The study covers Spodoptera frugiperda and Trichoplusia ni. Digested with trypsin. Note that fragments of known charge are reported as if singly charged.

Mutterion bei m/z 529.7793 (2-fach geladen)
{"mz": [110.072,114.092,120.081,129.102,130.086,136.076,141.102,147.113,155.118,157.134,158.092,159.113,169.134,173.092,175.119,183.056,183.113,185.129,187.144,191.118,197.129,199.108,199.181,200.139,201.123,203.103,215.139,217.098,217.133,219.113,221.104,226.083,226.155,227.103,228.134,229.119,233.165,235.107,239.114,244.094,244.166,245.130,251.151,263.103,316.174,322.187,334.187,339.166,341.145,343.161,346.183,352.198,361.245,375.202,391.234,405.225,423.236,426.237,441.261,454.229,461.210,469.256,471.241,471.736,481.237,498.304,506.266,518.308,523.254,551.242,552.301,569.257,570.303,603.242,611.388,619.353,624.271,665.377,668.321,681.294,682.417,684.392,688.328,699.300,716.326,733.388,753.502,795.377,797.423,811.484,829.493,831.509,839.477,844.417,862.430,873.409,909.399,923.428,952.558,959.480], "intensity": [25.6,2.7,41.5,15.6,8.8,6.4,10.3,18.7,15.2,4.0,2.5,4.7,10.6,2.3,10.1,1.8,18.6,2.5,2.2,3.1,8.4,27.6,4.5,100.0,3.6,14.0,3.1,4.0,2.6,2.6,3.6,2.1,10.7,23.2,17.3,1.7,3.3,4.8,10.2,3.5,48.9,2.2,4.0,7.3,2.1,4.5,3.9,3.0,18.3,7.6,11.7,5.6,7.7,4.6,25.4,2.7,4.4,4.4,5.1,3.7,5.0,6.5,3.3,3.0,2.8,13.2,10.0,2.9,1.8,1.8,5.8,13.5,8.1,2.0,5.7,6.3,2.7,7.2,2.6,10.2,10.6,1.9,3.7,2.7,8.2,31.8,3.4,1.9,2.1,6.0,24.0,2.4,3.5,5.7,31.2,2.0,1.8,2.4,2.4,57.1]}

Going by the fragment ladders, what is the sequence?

Precursor neutral mass is 1057.544 Da (m/z 529.7793, charge state 2+).

y series, C-terminal end first, starting from the mass of water plus a proton (19.018):
y1 147.113: +128.095 = K
y2 244.166: +97.053 = P
y3 391.234: +147.068 = F
y4 506.266: +115.032 = D
y6 733.388: +227.122 = a gap consistent with A + R, or L/I + N, or Q + V
y7 862.430: +129.042 = E
y8 959.480: +97.050 = P
Last y -> MH+ (whole peptide): 99.07 = V

b ladder as read from the N-terminus, with a proton (1.007) as the base:
b2 197.129: +196.122 = a gap consistent with P + V
b? 668.321: +471.192 = a gap (residues unknown)
What remains between the final b ion and the whole peptide (MH+, less water)? 372.22 = a gap (residues unknown)

Putting the steps together: VPE{227.122}DFPK. This is not a full sequence.

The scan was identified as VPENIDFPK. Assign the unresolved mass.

The gap of 227.122 is NI, calculated 227.127.
The peptide's calculated mass is 1057.544 Da.

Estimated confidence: confident
Interpreted peaks:
120.081: immonium F
129.102: y1-H2O
130.086: y1-NH3
147.113: y1
169.134: a2
197.129: b2
226.155: y2-H2O
244.166: y2
341.145: PEN internal
343.161: NID internal
391.234: y3
454.229: PENI internal
471.241: y8-H2O++
471.736: y8-NH3++
506.266: y4
569.257: PENID internal
668.321: b6
716.326: PENIDF internal
733.388: y6
844.417: y7-H2O
862.430: y7
959.480: y8